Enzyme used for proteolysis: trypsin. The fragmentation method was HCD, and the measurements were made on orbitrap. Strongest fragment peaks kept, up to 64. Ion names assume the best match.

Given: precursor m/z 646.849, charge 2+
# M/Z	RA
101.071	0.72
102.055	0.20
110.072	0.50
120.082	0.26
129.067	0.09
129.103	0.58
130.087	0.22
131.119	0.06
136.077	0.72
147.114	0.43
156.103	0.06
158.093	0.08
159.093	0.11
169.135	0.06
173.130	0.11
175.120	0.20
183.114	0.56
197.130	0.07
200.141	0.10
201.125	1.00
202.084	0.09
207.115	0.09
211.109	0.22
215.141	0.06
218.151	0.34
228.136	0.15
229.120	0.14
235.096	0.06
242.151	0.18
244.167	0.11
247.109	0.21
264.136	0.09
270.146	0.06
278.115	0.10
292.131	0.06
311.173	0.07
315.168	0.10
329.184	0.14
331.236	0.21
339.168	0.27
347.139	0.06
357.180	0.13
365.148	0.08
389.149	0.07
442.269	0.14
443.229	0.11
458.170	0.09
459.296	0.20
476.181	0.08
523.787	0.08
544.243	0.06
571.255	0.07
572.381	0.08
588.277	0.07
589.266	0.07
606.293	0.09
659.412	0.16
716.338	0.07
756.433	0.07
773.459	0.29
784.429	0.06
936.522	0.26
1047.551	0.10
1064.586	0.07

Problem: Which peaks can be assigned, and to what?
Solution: y1 +K = 147.114, y2 +A = 218.151, y3 +I = 331.236, y4 +Q = 459.296, y5 +L = 572.381, y6 +S = 659.412, y7 +N = 773.459, y8 +Y = 936.522, y9 +Q = 1064.586, b2 +EV = 229.120, b3 +Q = 357.180, y1-H2O = 129.103, y1-NH3 = 130.087, y2-H2O = 200.141, y4-NH3 = 442.269, y7-NH3 = 756.433, y9-NH3 = 1047.551, y9-H2O 2+ = 523.787, b2-H2O = 211.109, b3-H2O = 339.168, a1 = 102.055, a2 = 201.125, a3 = 329.184, internal NS = 202.084, internal VQ = 228.136, internal LQ = 242.151, internal QY-CO = 264.136, internal YN = 278.115, internal QY = 292.131, internal NSL = 315.168, internal YNS-H2O = 347.139, internal YNS = 365.148, internal NSLQ = 443.229, Imm-Q = 101.071, Imm-Y = 136.077

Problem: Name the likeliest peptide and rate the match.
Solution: EVQYNSLQIAK (confidence 0.99)

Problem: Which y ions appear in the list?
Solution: y1, y2, y3, y4, y5, y6, y7, y8 and y9.